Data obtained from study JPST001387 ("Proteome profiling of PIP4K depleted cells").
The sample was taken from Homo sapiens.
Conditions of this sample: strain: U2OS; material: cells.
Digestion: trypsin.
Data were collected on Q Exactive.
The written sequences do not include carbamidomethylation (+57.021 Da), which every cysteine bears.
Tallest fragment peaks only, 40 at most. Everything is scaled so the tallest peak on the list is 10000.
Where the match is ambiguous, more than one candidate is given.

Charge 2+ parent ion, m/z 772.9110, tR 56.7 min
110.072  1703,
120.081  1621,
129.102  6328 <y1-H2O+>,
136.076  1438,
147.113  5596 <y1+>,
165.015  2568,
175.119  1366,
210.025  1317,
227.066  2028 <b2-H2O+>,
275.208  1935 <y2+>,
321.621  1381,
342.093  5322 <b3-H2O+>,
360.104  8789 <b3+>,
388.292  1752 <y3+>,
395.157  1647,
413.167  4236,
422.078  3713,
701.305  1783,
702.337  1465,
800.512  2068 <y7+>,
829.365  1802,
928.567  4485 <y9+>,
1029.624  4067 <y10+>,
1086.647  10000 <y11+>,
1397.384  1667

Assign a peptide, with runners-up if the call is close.
EDDVGTGAGLLEIKK (prob. 99%)

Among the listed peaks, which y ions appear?
y1, y2, y3, y7, y9, y10 and y11.

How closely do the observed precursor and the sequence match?
The calculated m/z is 772.9120, so the error is -1.2 ppm.

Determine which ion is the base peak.
Assignment for m/z 1086.647: y11+, i.e. the last 11 residues (GTGAGLLEIKK), charge 1+.

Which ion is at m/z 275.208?
m/z 275.208: y2+, the last 2 residues (KK), charge 1+.